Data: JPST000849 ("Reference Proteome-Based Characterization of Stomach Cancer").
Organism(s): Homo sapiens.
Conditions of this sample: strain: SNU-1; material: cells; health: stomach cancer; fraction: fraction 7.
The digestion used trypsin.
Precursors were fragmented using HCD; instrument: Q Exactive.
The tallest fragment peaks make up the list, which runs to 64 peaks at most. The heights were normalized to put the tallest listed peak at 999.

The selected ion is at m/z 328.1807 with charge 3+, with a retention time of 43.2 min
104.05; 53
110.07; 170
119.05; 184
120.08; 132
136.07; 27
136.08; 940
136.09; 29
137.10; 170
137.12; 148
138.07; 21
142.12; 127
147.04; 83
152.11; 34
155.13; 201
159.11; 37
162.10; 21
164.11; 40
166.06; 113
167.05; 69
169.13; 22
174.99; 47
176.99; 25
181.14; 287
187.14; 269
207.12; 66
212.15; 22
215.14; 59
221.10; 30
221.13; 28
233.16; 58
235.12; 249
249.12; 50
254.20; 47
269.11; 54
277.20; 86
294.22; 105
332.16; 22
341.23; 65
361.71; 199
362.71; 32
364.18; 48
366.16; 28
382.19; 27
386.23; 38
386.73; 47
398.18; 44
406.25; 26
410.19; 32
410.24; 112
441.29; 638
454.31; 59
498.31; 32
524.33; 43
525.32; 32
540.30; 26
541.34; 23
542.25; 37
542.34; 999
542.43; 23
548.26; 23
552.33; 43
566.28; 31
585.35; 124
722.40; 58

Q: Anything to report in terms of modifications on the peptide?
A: Yes. What should be reported: a heavy SILAC label on K8.

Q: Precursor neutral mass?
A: By the relation M = (m/z − 1.00728) × 3, M is 981.520 Da.

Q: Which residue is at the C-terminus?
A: Residue: lysine (K).

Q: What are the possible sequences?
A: {"YPHMLSVK(+8.01)": 0.99}

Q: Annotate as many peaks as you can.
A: 104.05 = imm. M | 110.07 = imm. H | 136.08 = imm. Y | 137.12 = y1-18 | 155.13 = y1 | 254.20 = y2 | 332.16 = internal-MLS | 341.23 = y3 | 361.71 = y6(2+) | 366.16 = internal-PHM | 382.19 = internal-HML | 398.18 = b3 | 410.24 = y7(2+) | 454.31 = y4 | 566.28 = internal-PHMLS | 585.35 = y5

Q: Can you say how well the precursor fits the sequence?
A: The calculated m/z comes out at 328.1805, for an error of +0.6 ppm.